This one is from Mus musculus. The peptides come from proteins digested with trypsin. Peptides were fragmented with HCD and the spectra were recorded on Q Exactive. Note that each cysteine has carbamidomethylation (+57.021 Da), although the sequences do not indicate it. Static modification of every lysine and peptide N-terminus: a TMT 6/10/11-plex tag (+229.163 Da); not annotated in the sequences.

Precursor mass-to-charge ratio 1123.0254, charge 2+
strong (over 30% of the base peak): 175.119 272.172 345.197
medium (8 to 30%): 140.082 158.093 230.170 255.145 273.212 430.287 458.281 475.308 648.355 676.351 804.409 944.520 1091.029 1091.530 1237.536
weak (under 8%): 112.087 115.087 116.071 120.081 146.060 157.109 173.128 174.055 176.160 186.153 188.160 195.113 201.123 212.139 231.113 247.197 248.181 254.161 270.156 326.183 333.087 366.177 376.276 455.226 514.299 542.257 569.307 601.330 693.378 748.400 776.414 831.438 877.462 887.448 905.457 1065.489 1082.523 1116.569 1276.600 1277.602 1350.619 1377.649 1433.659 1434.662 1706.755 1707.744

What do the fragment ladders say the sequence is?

At charge 2+, a precursor m/z of 1123.0254 gives a neutral mass of 2244.036 Da.

The y series goes from the C-terminus, and its starting value is water plus a proton (19.018):
y1 175.119: +156.101 = R
y2 272.172: +97.053 = P
y4 514.299: +242.127 = a gap that could be E + L/I
y5 601.330: +87.031 = S
y6 748.400: +147.070 = F
Between the last y ion and the whole peptide (MH+): 1496.64 = a stretch that the mass alone does not identify

b ladder as read from the N-terminus, with a proton (1.007) as the base:
b1 345.197: +344.190 = D with the terminal +229.16
b2 458.281: +113.084 = L/I
b(n) 676.351: +218.070 = a gap that could be A + M(+15.99), or M + S
b(n) 804.409: +128.058 = Q
b(n) 905.457: +101.048 = T
b(n) 1065.489: +160.032 = C(+57.02)
b(n) 1237.536: +172.047 = a gap that could be D + G
b(n) 1350.619: +113.083 = L/I

b 1350.619 plus y 748.400 differs from the neutral mass plus two protons by 147.03 = M(+15.99)

So far the sequence reads DL[218.070]QTC[172.047]LM[Oxidation]FS[242.127]PR, with masses in place of the unread parts. Read L as L or I.

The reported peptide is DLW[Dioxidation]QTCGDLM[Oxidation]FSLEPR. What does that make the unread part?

- W[Dioxidation]: calculated 218.069, observed 218.070
- GD: calculated 172.048, observed 172.047
- LE: calculated 242.127, observed 242.127
The peptide's calculated mass is 2244.039 Da.

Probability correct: 0.90
Peaks accounted for: 112.087 [immonium R-NH3], 120.081 [immonium F], 157.109 [y1-H2O], 158.093 [y1-NH3], 173.128 [internal SL-CO], 175.119 [y1], 201.123 [internal SL], 230.170 [cleaved tag], 254.161 [y2-H2O], 255.145 [y2-NH3], 272.172 [y2], 333.087 [internal CGD], 345.197 [b1], 430.287 [a2], 458.281 [b2], 514.299 [y4], 601.330 [y5], 648.355 [a3], 676.351 [b3], 748.400 [y6], 776.414 [a4], 804.409 [b4], 831.438 [y7-CH4SO], 877.462 [a5], 887.448 [b5-H2O], 905.457 [b5], 944.520 [y8-CH4SO], 1065.489 [b6], 1091.029 [precursor-CH4SO++], 1091.530 [precursor-CH4SO++ isotope], 1116.569 [y10-CH4SO], 1237.536 [b8], 1276.600 [y11-CH4SO], 1277.602 [y11-CH4SO isotope], 1350.619 [b9], 1377.649 [y12-CH4SO], 1433.659 [b10-CH4SO], 1434.662 [b10-CH4SO isotope]